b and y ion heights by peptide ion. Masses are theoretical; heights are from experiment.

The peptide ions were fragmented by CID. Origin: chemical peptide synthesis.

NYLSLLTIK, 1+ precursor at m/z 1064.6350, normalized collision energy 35
m/z=391.198, I=8 = b3
m/z=474.329, I=46 = y4
m/z=478.230, I=3 = b4
m/z=587.413, I=28 = y5
m/z=591.314, I=21 = b5
m/z=674.445, I=99 = y6
m/z=704.398, I=47 = b6
m/z=787.529, I=100 = y7
m/z=805.445, I=12 = b7
m/z=950.592, I=8 = y8

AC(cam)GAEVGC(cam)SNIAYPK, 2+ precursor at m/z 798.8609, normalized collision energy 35
m/z=244.166, I=14 = y2
m/z=289.096, I=5 = b3
m/z=360.134, I=4 = b4
m/z=407.229, I=19 = y3
m/z=478.266, I=10 = y4
m/z=489.176, I=9 = b5
m/z=554.776, I=2 = y10^2
m/z=588.245, I=20 = b6
m/z=591.350, I=3 = y5
m/z=645.266, I=5 = b7
m/z=683.327, I=3 = y13^2
m/z=705.393, I=6 = y6
m/z=763.342, I=4 = y14^2
m/z=792.425, I=5 = y7
m/z=892.329, I=2 = b9
m/z=952.456, I=15 = y8
m/z=1006.372, I=2 = b10
m/z=1009.477, I=100 = y9
m/z=1108.546, I=34 = y10
m/z=1119.456, I=9 = b11
m/z=1190.493, I=17 = b12
m/z=1237.588, I=14 = y11
m/z=1308.625, I=3 = y12
m/z=1353.556, I=44 = b13
m/z=1365.647, I=10 = y13

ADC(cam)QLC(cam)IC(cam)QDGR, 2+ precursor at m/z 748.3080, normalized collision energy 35
m/z=232.140, I=10 = y2
m/z=347.102, I=17 = b3
m/z=475.161, I=28 = b4
m/z=575.261, I=1 = y9^2
m/z=588.245, I=42 = b5
m/z=635.257, I=100 = y5
m/z=655.276, I=48 = y10^2
m/z=712.789, I=7 = y11^2
m/z=861.359, I=42 = b7
m/z=908.371, I=90 = y7
m/z=1021.390, I=47 = b8
m/z=1149.449, I=22 = b9
m/z=1264.475, I=9 = b10
m/z=1321.497, I=4 = b11

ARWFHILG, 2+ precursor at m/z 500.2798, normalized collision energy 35
m/z=189.123, I=4 = y2
m/z=302.207, I=2 = y3
m/z=349.680, I=48 = b5^2
m/z=406.222, I=100 = b6^2
m/z=439.266, I=3 = y4
m/z=462.764, I=79 = b7^2
m/z=561.293, I=4 = b4
m/z=698.352, I=31 = b5
m/z=811.436, I=12 = b6

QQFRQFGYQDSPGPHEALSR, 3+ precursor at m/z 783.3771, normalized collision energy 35
m/z=262.151, I=3 = y2
m/z=356.690, I=11 = y6^2
m/z=375.235, I=3 = y3
m/z=404.193, I=2 = b3
m/z=405.217, I=13 = y7^2
m/z=433.728, I=19 = y8^2
m/z=446.272, I=15 = y4
m/z=482.254, I=61 = y9^2
m/z=525.770, I=100 = y10^2
m/z=528.257, I=4 = b8^2
m/z=560.294, I=2 = b4
m/z=575.315, I=18 = y5
m/z=583.283, I=14 = y11^2
m/z=592.286, I=7 = b9^2
m/z=647.313, I=6 = y12^2
m/z=649.799, I=4 = b10^2
m/z=688.353, I=5 = b5
m/z=693.315, I=11 = b11^2
m/z=712.374, I=11 = y6
m/z=741.842, I=5 = b12^2
m/z=757.355, I=8 = y14^2
m/z=770.352, I=2 = b13^2
m/z=809.426, I=15 = y7
m/z=818.879, I=7 = b14^2
m/z=830.889, I=2 = y15^2
m/z=835.421, I=5 = b6
m/z=866.448, I=20 = y8
m/z=887.408, I=4 = b15^2
m/z=892.442, I=4 = b7
m/z=894.919, I=2 = y16^2
m/z=951.930, I=7 = b16^2
m/z=963.501, I=52 = y9
m/z=972.969, I=4 = y17^2
m/z=987.448, I=4 = b17^2
m/z=1043.990, I=5 = b18^2
m/z=1046.503, I=9 = y18^2
m/z=1050.533, I=19 = y10
m/z=1055.506, I=9 = b8
m/z=1087.506, I=7 = b19^2
m/z=1110.533, I=1 = y19^2
m/z=1165.560, I=11 = y11
m/z=1183.564, I=3 = b9
m/z=1293.618, I=3 = y12
m/z=1298.591, I=28 = b10
m/z=1385.623, I=11 = b11

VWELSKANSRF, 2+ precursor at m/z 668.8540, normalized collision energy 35
m/z=286.155, I=41 = b2
m/z=405.217, I=4 = y7^2
m/z=409.219, I=7 = y3
m/z=415.198, I=30 = b3
m/z=461.759, I=4 = y8^2
m/z=508.264, I=7 = b9^2
m/z=523.262, I=26 = y4
m/z=526.280, I=41 = y9^2
m/z=528.282, I=15 = b4
m/z=586.315, I=100 = b10^2
m/z=594.299, I=67 = y5
m/z=615.314, I=11 = b5
m/z=619.320, I=44 = y10^2
m/z=722.394, I=37 = y6
m/z=743.409, I=7 = b6
m/z=809.426, I=78 = y7
m/z=814.446, I=11 = b7
m/z=922.510, I=52 = y8
m/z=928.489, I=7 = b8
m/z=1051.553, I=48 = y9
m/z=1171.622, I=7 = b10

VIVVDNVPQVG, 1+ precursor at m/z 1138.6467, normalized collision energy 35
m/z=400.219, I=9 = y4
m/z=411.297, I=4 = b4
m/z=499.287, I=3 = y5
m/z=526.324, I=1 = b5
m/z=613.330, I=1 = y6
m/z=640.366, I=22 = b6
m/z=728.357, I=2 = y7
m/z=739.435, I=100 = b7
m/z=827.426, I=3 = y8
m/z=926.494, I=1 = y9
m/z=964.546, I=10 = b9
m/z=1063.615, I=88 = b10

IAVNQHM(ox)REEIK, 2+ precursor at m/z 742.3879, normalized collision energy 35
m/z=260.197, I=11 = y2
m/z=284.197, I=4 = b3
m/z=332.182, I=1 = b6^2
m/z=389.239, I=4 = y3
m/z=398.240, I=4 = b4
m/z=479.742, I=1 = y7^2
m/z=518.282, I=5 = y4
m/z=526.298, I=7 = b5
m/z=548.272, I=9 = b9^2
m/z=600.793, I=13 = y9^2
m/z=612.793, I=100 = b10^2
m/z=650.327, I=11 = y10^2
m/z=663.357, I=12 = b6
m/z=669.335, I=76 = b11^2
m/z=674.383, I=12 = y5
m/z=685.846, I=13 = y11^2
m/z=810.393, I=6 = b7
m/z=821.419, I=10 = y6
m/z=958.477, I=9 = y7
m/z=966.494, I=7 = b8
m/z=1086.536, I=2 = y8
m/z=1095.536, I=7 = b9
m/z=1200.579, I=4 = y9
m/z=1224.579, I=23 = b10
m/z=1299.647, I=1 = y10
m/z=1337.663, I=9 = b11